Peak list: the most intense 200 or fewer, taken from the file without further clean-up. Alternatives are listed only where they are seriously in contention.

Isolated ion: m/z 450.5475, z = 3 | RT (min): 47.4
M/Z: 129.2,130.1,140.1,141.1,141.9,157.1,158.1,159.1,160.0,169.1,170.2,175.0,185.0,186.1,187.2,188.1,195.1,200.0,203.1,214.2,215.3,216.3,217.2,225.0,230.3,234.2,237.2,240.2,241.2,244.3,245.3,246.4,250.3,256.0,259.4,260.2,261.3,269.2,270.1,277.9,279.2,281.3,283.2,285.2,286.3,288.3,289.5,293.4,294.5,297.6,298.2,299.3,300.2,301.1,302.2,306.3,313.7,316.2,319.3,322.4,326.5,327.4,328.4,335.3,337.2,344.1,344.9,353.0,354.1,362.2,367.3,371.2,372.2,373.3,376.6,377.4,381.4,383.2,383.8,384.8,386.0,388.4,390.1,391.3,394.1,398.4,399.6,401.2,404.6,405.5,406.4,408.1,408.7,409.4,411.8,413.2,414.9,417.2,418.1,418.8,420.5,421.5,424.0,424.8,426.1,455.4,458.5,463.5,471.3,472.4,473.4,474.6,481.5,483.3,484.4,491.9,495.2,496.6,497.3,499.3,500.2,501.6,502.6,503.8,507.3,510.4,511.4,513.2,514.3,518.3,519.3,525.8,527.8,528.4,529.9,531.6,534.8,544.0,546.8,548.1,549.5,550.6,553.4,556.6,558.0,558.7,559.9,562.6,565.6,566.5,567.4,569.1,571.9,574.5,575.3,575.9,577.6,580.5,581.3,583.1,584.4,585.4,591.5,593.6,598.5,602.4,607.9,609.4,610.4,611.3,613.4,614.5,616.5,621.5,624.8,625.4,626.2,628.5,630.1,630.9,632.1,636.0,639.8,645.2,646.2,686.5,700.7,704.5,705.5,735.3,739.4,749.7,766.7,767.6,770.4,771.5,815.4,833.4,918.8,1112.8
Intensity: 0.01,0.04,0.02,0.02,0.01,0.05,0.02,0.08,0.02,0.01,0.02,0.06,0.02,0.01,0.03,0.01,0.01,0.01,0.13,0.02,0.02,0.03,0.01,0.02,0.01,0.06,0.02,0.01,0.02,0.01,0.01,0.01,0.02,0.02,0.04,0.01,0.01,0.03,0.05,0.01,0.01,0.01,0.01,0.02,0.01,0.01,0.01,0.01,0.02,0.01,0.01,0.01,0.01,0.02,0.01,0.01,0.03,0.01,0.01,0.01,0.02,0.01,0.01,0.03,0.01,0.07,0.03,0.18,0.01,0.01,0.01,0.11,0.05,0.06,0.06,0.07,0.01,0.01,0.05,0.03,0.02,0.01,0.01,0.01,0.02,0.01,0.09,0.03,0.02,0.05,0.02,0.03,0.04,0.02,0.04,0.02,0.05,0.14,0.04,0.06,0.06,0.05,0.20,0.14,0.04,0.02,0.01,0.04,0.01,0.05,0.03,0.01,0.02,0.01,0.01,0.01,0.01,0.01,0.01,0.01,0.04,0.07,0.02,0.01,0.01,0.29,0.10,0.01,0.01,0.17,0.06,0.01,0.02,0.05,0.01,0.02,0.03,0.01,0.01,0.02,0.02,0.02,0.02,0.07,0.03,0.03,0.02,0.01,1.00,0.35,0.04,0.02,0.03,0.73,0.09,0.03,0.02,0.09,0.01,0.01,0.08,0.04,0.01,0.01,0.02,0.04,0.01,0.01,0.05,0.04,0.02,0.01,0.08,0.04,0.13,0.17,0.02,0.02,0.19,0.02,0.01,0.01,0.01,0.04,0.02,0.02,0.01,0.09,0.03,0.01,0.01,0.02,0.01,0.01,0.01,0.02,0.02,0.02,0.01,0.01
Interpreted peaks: 159.1: immonium W; 203.1: b2; 234.2: y2; 353.0: y5^2; 371.2: y3; 510.4: y7^2; 518.3: y4; 519.3: y4 M+1; 574.5: y8^2; 624.8: y9^2; 704.5: y5; 705.5: y5 M+1
First choice: TTQWEWFHSK
Certainty: very high, 99%
Modified residues: none
Theoretical neutral mass: 1348.6200 Da
Matched intensity: 24%
Taxon: Sus scrofa
Order not shown by the fragments: W4-E5, S9-K10

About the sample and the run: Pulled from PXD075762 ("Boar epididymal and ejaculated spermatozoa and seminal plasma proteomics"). Biological source: Sus scrofa domesticus. Sample details: strain: Pietrain; material: ejaculated spermatozoa; health: mature fertile; fraction: gel band 3; extract: SDS extraction, SDS-PAGE in-gel tryptic digest. Proteolysis was carried out with trypsin. Run on LTQ Orbitrap Velos, fragmented with CID. Low-resolution MS/MS; allow 0.5 m/z on fragment masses.